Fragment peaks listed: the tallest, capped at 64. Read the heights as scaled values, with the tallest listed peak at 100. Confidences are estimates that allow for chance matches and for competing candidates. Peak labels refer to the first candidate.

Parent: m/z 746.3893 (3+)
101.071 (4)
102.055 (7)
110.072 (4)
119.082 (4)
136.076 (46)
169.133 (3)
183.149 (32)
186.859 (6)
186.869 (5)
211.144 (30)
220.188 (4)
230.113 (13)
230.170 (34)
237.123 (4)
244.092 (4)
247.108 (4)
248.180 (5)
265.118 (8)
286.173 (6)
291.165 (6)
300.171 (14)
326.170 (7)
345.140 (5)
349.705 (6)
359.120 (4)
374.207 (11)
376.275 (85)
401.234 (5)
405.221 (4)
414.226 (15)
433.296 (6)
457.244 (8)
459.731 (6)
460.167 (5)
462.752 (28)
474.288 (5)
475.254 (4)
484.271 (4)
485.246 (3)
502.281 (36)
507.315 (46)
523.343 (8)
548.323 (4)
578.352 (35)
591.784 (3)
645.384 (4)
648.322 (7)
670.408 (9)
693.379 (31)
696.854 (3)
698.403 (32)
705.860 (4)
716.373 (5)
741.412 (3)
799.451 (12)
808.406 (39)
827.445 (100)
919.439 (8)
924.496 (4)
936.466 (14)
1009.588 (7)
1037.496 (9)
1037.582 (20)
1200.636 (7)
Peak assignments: 827.445 = b6, 376.275 = y1, 136.076 = immonium Y, 507.315 = y2, 808.406 = y5, 502.281 = b3, 578.352 = y3, 230.170 = tag ion, 698.403 = b5, 183.149 = int PL-CO, 693.379 = y4, 211.144 = int PL, 1037.582 = b8, 936.466 = y6, 230.113 = int TQ, 799.451 = a6, 374.207 = int PLY, 670.408 = a5, 919.439 = y6-NH3, 265.118 = int YT, 1200.636 = b9, 102.055 = immonium E, 326.170 = int PVE, 648.322 = y9-H2O++, 1009.588 = a8, 459.731 = y6-H2O++, 345.140 = int TQD, 474.288 = a3, 401.234 = b2, 460.167 = int TQDD, 101.071 = immonium Q, 924.496 = b7, 475.254 = int PLYT, 484.271 = b3-H2O, 237.123 = int YT-CO, 244.092 = int QD, 705.860 = y10++, 359.120 = int QDD, 247.108 = int YT-H2O, 696.854 = y10-H2O++, 591.784 = y8-H2O++
Assignment: [+229.1629]-GNTPVEPLYTQDDAMK[+229.1629] - near certain
Modified residues: a TMT 6/10/11-plex tag on the N-terminus and a TMT 6/10/11-plex tag on K16 | Formula: C92[13C]8H159N21[15N]2O32S | Explained intensity: 82% | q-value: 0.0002 | From protein: MBL fold metallo-hydrolase (DQK91_08175, A0A6P1ZHB3) | Protein positions: 118-133 | Neutral mass: 2236.146 Da | Stretches of unproven order: G1-N2, P4-V5

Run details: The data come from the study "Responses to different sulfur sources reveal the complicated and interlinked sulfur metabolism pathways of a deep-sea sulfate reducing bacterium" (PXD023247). Sampled organism(s): Oceanidesulfovibrio marinus. Sample details: run type: fraction series; strain: CS1; material: cells. Digestion enzyme: trypsin. Instrument = Q Exactive Plus; fragmentation = HCD.